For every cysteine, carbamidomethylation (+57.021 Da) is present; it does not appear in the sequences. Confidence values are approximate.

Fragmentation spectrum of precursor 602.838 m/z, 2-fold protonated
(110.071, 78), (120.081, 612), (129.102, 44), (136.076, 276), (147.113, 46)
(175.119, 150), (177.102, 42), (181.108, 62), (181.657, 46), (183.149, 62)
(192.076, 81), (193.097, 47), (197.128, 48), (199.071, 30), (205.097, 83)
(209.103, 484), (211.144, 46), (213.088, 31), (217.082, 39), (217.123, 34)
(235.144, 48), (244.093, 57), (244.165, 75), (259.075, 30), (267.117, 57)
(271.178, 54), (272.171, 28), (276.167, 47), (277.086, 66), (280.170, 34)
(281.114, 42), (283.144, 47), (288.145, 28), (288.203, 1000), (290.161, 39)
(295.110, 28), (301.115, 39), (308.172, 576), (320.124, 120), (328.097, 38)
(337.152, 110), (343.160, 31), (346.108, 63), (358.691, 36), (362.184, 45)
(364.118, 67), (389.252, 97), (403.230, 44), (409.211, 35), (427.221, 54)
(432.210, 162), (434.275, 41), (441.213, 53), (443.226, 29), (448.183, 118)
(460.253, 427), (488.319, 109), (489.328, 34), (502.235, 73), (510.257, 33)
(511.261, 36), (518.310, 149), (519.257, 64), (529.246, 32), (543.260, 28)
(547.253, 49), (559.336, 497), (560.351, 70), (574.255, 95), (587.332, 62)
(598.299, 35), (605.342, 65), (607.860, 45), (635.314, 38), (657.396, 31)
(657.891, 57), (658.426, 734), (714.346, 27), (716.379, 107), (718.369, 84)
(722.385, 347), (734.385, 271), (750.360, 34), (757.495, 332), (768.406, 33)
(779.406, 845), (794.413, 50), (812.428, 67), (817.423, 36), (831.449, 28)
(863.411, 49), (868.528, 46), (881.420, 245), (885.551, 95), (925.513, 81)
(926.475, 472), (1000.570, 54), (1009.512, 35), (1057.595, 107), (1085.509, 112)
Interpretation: FGDQVVAVLTR
Conf.: confident
Bond coverage: 9 of 10
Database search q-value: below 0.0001
Organism: Mycobacterium tuberculosis
What each peak is: 175.119 y1+; 276.167 y2+; 389.252 y3+; 488.319 y4+; 658.426 y6+; 757.495 y7+; 885.551 y8+; 1000.570 y9+; 1057.595 y10+; 205.097 b2+; 320.124 b3+; 448.183 b4+; 547.253 b5+; 271.178 y5-H2O++; 868.528 y8-NH3+; 434.275 y8-H2O++; 529.246 b5-H2O+; 177.102 a2+; 519.257 a5+; 301.115 internal GDQ; 343.160 internal DQV; 120.081 Imm-F
Likely also present: AHVPLSEM[+15.9949]FGYVGDLR (3+, m/z 602.97): 209.103 b2+; 288.203 y2+; 308.172 b3+; 403.230 y3+; 460.253 y4+; 518.310 b5+; 605.342 b6+; 722.385 y6+; 734.385 b7+; 779.406 y7+; 881.420 b8+; 926.475 y8+; 1085.509 b10+

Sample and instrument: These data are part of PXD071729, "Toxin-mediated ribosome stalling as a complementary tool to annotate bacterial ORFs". organism=Mycobacterium tuberculosis H37Rv. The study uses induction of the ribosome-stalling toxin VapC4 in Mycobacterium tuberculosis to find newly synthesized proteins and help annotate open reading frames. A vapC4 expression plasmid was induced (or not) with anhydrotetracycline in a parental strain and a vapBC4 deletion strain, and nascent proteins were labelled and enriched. Digest: trypsin. Note that the instrument was Orbitrap Eclipse.